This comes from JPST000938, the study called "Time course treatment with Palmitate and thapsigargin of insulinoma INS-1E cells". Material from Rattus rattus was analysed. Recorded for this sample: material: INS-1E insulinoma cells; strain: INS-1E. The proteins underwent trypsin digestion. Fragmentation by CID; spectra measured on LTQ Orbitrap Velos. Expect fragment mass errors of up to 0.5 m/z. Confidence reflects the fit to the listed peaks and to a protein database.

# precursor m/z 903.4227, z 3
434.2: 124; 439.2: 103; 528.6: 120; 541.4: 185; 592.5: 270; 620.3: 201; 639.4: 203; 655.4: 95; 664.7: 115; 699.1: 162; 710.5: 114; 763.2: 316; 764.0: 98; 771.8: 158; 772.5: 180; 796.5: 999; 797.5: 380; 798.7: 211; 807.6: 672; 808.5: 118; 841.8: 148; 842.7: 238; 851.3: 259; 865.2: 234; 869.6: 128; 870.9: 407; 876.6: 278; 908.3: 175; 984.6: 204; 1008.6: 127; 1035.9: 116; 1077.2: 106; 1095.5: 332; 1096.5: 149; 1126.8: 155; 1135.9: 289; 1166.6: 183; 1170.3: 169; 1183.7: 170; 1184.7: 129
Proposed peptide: [iTRAQ8plex]-EHANIDAQSGSQASNPSATVS[Phospho]PR [good]
Mods: an iTRAQ 8-plex tag on the N-terminus and phosphorylation on S21
Elemental formula: C100[13C]7H175N35[15N]O44P
Error: -1.6 ppm
Matched intensity: 73%
Source protein: NAD-dependent protein deacetylase sirtuin-2 (Sirt2, Q5RJQ4)
Residues: 310-332
Observed mass: 2707.246 Da
Order not fixed by the main ion series: H2-I5, S9-Q12, P16-S17, T19-V20, S21-R23
Annotation: 439.2 y3; 639.4 y5; 710.5 y6; 1008.6 y9; 1095.5 y10; 1166.6 y11; 434.2 b1; 869.6 b5; 984.6 b6; 528.6 b7^2; 1183.7 b8; 592.5 b8^2; 771.8 b12^2; 807.6 b13^2; 851.3 b14^2; 908.3 b15^2; 1135.9 b20^2; 541.4 y5-98; 796.5 y8-98; 699.1 b11-18^2; 1077.2 b19-18^2; 1126.8 b20-18^2; 1170.3 b21-98^2; 763.2 y15^2 or b12-18^2; 870.9 p-98^3; 1096.5 y10 iso1; 1184.7 b8 iso1